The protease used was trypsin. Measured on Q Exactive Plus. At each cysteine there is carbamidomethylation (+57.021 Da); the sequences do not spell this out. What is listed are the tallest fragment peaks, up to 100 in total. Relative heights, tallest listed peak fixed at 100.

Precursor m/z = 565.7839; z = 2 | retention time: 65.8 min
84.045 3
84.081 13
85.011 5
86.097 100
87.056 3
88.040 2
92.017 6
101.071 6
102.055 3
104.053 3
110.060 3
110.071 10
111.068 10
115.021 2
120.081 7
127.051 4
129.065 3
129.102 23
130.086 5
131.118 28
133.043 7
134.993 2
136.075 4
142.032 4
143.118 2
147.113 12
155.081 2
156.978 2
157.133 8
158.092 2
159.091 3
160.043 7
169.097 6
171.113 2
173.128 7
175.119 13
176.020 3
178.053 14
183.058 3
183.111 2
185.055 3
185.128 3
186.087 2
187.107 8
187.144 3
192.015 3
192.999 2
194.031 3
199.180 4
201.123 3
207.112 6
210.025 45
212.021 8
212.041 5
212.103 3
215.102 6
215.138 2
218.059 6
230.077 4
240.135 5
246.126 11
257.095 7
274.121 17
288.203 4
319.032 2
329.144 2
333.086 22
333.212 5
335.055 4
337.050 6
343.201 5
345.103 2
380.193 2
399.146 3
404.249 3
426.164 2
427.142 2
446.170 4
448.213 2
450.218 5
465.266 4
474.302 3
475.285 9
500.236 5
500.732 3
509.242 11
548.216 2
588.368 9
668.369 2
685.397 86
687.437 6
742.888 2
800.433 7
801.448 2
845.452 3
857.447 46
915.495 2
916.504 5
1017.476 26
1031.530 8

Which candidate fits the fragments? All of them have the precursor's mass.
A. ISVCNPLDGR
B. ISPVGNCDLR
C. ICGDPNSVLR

C, that is, ICGDPNSVLR. The b and y ions that match come to 4 for A, 5 for B and 10 for C.

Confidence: 99%
Labelled peaks:
| m/z | ion |
|---|---|
| 175.119 | y1 |
| 288.203 | y2 |
| 474.302 | y4 |
| 685.397 | y6 |
| 343.201 | y6^2+ |
| 857.447 | y8 |
| 1017.476 | y9 |
| 509.242 | y9^2+ |
| 274.121 | b2 |
| 446.170 | b4 |
| 158.092 | y1-NH3 |
| 668.369 | y6-NH3 |
| 500.236 | y9-H2O^2+ |
| 500.732 | y9-NH3^2+ |
| 246.126 | a2 |
| 169.097 | internal SV-H2O |
| 187.107 | internal SV |
| 212.103 | internal PN |
| 218.059 | internal CG |
| 333.086 | internal CGD |
| 86.097 | imm L/I |
| 87.056 | imm N |
| 88.040 | imm D |
| 133.043 | imm C(cam) |